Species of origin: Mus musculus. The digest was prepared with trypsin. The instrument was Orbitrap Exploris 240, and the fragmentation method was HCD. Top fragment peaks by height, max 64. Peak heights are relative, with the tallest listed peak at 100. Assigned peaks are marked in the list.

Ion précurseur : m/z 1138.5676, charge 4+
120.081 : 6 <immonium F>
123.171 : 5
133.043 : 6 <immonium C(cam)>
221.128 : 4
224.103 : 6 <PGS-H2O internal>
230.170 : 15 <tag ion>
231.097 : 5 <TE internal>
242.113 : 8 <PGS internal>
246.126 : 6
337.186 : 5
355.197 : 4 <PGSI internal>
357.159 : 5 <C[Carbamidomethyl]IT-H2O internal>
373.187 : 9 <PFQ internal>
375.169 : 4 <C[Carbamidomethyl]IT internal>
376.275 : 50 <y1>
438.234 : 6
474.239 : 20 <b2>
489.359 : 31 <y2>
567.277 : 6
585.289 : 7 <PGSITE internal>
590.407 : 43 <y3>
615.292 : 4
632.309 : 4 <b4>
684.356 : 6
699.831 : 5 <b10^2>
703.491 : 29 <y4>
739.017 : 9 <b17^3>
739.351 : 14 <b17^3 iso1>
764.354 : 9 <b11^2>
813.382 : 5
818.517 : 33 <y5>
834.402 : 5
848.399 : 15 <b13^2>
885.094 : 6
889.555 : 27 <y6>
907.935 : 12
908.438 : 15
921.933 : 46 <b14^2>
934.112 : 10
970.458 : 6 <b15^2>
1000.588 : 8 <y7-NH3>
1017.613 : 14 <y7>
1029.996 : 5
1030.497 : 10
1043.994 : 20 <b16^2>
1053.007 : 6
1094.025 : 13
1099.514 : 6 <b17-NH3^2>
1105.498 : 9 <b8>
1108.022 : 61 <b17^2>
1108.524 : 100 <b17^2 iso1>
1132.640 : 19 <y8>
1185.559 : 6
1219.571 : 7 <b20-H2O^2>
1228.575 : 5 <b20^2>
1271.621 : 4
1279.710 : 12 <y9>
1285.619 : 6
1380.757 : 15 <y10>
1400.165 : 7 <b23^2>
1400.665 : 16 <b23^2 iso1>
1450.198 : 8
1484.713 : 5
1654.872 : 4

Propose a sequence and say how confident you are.
[TMT6plex]-EDGTWGTEHREPAFPFQPGSITEVC[Carbamidomethyl]ITFDQADLTIK[TMT6plex] [99%]

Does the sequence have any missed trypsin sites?
Missed sites: 1, after R10.